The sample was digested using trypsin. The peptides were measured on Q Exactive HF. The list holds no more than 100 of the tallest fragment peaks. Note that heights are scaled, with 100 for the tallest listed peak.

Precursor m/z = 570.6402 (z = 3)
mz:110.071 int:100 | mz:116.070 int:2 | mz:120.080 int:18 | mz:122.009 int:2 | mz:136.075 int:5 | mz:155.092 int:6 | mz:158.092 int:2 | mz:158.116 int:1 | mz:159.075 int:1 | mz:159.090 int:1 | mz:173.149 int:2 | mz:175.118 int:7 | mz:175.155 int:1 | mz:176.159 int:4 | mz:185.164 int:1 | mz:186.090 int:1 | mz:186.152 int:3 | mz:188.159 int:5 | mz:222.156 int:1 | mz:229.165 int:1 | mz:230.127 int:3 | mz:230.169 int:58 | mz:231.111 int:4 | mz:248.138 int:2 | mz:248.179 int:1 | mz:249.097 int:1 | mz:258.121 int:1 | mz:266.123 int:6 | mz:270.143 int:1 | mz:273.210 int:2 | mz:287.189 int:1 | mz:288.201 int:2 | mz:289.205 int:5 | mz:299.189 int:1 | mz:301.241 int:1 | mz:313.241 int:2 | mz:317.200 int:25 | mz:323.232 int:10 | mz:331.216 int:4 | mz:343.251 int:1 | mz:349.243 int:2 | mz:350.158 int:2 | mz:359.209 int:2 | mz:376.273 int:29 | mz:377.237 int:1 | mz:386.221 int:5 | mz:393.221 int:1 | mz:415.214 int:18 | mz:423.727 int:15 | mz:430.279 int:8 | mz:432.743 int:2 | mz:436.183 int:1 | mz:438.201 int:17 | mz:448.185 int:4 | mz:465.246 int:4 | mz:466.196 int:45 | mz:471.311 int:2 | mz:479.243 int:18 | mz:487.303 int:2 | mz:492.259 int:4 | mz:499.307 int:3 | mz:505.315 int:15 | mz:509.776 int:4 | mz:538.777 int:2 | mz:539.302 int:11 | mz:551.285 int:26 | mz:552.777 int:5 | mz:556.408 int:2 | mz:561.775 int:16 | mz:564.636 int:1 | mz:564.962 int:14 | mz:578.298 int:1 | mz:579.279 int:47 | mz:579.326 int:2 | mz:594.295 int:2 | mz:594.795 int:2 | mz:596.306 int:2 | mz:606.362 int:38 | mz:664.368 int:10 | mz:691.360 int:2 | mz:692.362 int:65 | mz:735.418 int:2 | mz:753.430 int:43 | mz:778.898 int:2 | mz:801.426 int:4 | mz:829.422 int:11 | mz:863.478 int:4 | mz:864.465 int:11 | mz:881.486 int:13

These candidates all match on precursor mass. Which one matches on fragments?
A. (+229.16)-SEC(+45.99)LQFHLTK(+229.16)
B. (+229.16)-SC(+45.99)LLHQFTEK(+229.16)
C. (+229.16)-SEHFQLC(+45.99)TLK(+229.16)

Candidate B.

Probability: 99%
Fragment annotation:
376.273	y1
505.315	y2
606.362	y3
753.430	y4
881.486	y5
509.776	y6++
317.200	b1
466.196	b2
579.279	b3
692.362	b4
829.422	b5
415.214	b5++
479.243	b6++
552.777	b7++
487.303	y2-H2O
735.418	y4-H2O
863.478	y5-H2O
864.465	y5-NH3
448.185	b2-H2O
594.295	b8-H2O++
289.205	a1
438.201	a2
551.285	a3
664.368	a4
801.426	a5
564.636	prec-H2O+++
564.962	prec-NH3+++
266.123	int(HQ)
110.071	H immonium
120.080	F immonium
230.169	whole tag
594.795	b8-H2O++ M+1